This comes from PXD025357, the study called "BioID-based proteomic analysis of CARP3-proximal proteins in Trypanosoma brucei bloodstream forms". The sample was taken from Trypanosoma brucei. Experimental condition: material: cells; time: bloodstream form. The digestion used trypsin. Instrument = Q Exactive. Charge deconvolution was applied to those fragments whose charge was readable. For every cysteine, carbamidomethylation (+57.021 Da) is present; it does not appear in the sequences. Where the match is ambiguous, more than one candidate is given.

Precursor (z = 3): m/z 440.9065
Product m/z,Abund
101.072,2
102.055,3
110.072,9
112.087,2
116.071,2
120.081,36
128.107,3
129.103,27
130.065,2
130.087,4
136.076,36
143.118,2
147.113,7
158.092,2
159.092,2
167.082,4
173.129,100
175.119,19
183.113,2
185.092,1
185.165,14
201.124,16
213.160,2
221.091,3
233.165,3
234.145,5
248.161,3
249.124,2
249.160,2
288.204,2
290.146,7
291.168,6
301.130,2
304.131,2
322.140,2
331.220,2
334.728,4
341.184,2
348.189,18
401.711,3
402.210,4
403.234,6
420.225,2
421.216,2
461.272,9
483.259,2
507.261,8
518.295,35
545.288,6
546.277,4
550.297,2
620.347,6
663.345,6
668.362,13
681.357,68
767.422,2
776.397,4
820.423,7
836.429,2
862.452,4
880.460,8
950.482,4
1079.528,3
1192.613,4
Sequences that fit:
1) KIEFPYPDRR: 99%
Modifications: none
Precursor mass error: -0.7 ppm
Explained intensity: 26%
Bond coverage: 6 of 9
Source protein: Proteasome regulatory ATPase subunit 3 (Tb06.3A7.520, D6XHJ3)
Precursor neutral mass: 1319.698 Da
Residues whose order the peaks leave open: P5-D8
Peak annotations: {"136.076": "immonium Y", "120.081": "immonium F", "518.295": "b4", "175.119": "y1", "950.482": "y7", "1192.613": "y9", "402.210": "y6(2+)", "1079.528": "y8", "102.055": "immonium E", "158.092": "y1-NH3", "331.220": "y2", "112.087": "immonium R-NH3"}